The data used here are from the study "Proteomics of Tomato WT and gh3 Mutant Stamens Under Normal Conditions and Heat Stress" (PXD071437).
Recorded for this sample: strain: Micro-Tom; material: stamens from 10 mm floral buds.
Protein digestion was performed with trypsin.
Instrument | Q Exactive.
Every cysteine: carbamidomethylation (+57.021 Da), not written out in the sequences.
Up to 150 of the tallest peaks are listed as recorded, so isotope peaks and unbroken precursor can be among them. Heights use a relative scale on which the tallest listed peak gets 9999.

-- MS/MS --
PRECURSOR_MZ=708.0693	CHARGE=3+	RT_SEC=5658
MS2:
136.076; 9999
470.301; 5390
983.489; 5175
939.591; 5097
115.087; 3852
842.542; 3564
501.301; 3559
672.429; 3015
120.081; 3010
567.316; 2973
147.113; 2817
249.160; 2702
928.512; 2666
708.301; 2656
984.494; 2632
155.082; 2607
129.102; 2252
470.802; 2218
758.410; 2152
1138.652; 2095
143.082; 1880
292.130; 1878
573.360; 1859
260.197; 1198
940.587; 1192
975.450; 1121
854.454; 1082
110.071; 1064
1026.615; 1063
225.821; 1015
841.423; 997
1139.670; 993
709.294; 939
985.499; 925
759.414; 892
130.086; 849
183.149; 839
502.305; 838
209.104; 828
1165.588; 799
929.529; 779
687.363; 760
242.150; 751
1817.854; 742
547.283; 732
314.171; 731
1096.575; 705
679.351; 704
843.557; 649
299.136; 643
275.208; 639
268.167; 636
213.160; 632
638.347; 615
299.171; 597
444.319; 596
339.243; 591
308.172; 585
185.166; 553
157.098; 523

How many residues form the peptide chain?
20 residues long.

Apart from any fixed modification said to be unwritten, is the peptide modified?
The answer is no.

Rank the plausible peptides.
* AAYQLVHAEISPGLVEAIIK, 99%

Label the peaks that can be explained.
imm Y (136.076); y9^2+ (470.301); b9 (983.489); y9 (939.591); a2 (115.087); y8 (842.542); y6 (672.429); int. PGLVEA (567.316); y1 (147.113); b9 isotope (984.494); int. PG (155.082); y1-H2O (129.102); y9^2+ isotope (470.802); b2 (143.082); int. YQ (292.130); y5 (573.360); y2 (260.197); y9 isotope (940.587); b8 (854.454); imm H (110.071); y10 (1026.615); b9 2nd isotope (985.499); y1-NH3 (130.086); int. HA (209.104); b11-H2O (1165.588); int. QL (242.150); b5 (547.283); int. AEI (314.171); b10 (1096.575); int. PGL (268.167); int. LV (213.160); y4 (444.319); int. VHA (308.172); int. LV-CO (185.166)
Looks chimeric with: LYPGGSFFDPLGLAADPEKK (3+), giving y2 (275.208); y4 (501.301); y6 (687.363); y9 (928.512); y11 (1138.652)